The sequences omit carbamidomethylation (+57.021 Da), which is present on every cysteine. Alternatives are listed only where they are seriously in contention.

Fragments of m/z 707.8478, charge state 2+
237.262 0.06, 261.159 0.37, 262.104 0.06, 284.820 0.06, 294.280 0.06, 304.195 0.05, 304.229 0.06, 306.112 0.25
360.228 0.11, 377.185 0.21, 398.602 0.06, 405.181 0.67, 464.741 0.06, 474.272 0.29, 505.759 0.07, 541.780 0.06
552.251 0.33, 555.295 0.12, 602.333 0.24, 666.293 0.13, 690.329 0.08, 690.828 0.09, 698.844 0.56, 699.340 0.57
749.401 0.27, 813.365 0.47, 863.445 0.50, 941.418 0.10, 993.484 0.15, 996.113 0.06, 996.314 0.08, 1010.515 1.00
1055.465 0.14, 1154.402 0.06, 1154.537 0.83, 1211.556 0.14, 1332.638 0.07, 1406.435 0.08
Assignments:
y3 +GGK: 261.159
y4 +V: 360.228
y5 +N: 474.272
y6 +Q: 602.333
y7 +F: 749.401
y8 +N: 863.445
y9 +F: 1010.515
y9^2+: 505.759
y10^2+ +V: 555.295
b2 +(fo)-YN: 306.112
b3 +V: 405.181
b4 +F: 552.251
b5 +N: 666.293
b6 +F: 813.365
b7 +Q: 941.418
b8 +N: 1055.465
b9 +V: 1154.537
b10 +G: 1211.556
y9-NH3: 993.484
a3: 377.185
prec-H2O^2+: 698.844
prec-NH3^2+: 699.340
Proposed sequence: (fo)-YNVFNFQNVGGK (confidence 90%)
PTMs: formylation on the N-terminus | Molecular formula: C65H91N17O19 | Precursor mass error: +9.4 ppm | Backbone bonds with an ion: 9 of 11 | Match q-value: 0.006 | Protein match: Metabotropic glutamate receptor 3 (GRM3, Q14832) | Position in protein: 466-477 | Neutral mass: 1413.681 Da | Order not fixed by the main ion series: Y1-N2, G11-K12

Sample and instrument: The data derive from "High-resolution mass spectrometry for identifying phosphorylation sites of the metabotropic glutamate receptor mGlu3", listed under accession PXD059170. Sample organism: Homo sapiens. Sample details: strain: HEK293F; material: purified mGlu3-beta-arrestin1-scFv30 protein complex; genotype: co-expression of FLAG-mGlu3, beta-arrestin1-scFv30 and GRK2; medium: SMM293-TII expression medium; time: 48 h post-transfection; extract: Fe-NTA phosphopeptide enrichment of tryptic digest. For digestion, trypsin was used. The measurements used Orbitrap Fusion as the mass spectrometer and CID for fragmentation.